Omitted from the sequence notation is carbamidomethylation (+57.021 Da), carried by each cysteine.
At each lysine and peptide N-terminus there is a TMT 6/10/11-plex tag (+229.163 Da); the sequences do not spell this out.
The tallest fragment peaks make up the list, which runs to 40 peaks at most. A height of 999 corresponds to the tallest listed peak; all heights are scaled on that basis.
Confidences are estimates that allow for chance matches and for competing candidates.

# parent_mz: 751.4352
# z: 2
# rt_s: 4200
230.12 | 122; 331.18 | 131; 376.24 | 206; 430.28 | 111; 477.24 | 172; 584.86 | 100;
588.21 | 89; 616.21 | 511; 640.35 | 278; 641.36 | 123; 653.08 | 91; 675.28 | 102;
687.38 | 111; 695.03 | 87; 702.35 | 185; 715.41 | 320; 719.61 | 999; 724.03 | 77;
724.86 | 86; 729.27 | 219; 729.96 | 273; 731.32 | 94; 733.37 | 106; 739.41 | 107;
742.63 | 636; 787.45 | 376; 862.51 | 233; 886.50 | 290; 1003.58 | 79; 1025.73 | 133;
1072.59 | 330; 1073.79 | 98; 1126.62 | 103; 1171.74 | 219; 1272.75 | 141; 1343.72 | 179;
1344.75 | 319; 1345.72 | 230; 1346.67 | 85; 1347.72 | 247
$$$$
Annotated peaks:
  742.63 prec-H2O(2+)
  616.21 b4
  787.45 y4
  1072.59 y7
  715.41 b5
  886.50 y5
  640.35 y3
  862.51 b6
  1171.74 y8
  376.24 y1
  477.24 y2
  331.18 b1
  641.36 y3 isotope
  687.38 a5
  430.28 b2
  1126.62 b8
  1073.79 y7 isotope
Sequence: TVGEVFYTK (99%)
Formula: C65[13C]8H114N12[15N]2O19
Theoretical neutral mass: 1500.8594 Da
Matched intensity: 51%
Bonds covered: 7 of 8
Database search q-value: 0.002
Organism: Homo sapiens

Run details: Organism of origin: Homo sapiens. Protease: trypsin. The mass spectrometer used was Orbitrap Fusion Lumos, with CID as the fragmentation method. MS2 resolution: low (0.5 m/z tolerance).